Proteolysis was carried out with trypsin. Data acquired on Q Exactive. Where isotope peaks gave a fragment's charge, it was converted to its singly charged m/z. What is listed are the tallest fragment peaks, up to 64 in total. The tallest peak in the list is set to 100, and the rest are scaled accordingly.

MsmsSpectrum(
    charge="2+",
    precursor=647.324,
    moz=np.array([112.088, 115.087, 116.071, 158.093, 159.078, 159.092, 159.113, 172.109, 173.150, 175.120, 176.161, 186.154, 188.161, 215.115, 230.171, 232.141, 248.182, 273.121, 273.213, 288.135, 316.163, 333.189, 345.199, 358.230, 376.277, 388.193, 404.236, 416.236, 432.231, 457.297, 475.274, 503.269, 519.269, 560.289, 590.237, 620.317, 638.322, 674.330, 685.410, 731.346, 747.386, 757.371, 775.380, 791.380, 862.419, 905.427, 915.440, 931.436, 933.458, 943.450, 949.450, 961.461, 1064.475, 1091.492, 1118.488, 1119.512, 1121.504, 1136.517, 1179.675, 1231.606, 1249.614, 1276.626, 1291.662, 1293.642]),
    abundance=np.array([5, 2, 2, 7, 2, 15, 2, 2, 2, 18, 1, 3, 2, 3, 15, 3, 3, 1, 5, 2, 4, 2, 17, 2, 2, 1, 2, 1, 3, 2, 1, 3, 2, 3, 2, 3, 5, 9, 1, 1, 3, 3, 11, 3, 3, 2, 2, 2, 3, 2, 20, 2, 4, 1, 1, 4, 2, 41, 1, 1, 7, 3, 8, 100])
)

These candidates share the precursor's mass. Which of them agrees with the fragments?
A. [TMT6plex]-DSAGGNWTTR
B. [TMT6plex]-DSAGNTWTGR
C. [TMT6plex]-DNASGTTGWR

B, sequence [TMT6plex]-DSAGNTWTGR.

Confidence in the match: high
Marked peaks:
112.09 immonium R-NH3
158.09 y1-NH3
159.09 immonium W
175.12 y1
215.12 y2-NH3
230.17 tag ion
232.14 y2
273.12 GNT internal
316.16 y3-NH3
333.19 y3
345.20 b1
404.24 a2
432.23 b2
475.27 a3
503.27 b3
519.27 y4
560.29 b4
620.32 y5
638.32 prec-H2O^2+
674.33 b5
747.39 a6
757.37 b6-H2O
775.38 b6
791.38 y7
862.42 y8
931.44 y9-H2O
943.45 b7-H2O
949.45 y9
961.46 b7
1293.64 prec